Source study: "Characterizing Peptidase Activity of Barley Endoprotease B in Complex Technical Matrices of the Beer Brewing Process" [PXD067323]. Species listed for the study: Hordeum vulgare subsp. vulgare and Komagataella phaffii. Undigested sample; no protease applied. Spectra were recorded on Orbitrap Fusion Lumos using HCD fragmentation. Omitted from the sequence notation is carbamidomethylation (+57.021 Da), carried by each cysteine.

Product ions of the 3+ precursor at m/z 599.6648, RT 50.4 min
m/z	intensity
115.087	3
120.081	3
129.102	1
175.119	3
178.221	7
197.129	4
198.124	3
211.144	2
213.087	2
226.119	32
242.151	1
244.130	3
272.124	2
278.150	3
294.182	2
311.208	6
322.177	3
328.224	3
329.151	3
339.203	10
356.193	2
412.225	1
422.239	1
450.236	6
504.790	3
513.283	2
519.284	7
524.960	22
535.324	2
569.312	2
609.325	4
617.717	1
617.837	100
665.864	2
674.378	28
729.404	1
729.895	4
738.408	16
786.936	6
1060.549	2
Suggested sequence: (-17.03)-QLPQIPEQIRHEAVR (prob. 0.50); (-17.03)-QLPQIPEQLRHEAVR (prob. 0.50)
Marked peaks for the leading candidate: y1 at 175.119; a2 at 197.129; int(PQ-CO) at 198.124; int(LP) at 211.144; int(PQ) at 226.119; int(QI) at 242.151; a3 at 294.182; b3 at 322.177; int(LPQ) at 339.203; a4 at 422.239; b4 at 450.236; y8++ at 504.790; y13+++ at 524.960; y9++ at 569.312; y10-NH3++ at 609.325; y10++ at 617.837; y11-NH3++ at 665.864; y11++ at 674.378; y12-H2O++ at 729.404; y12-NH3++ at 729.895; y12++ at 738.408; y13++ at 786.936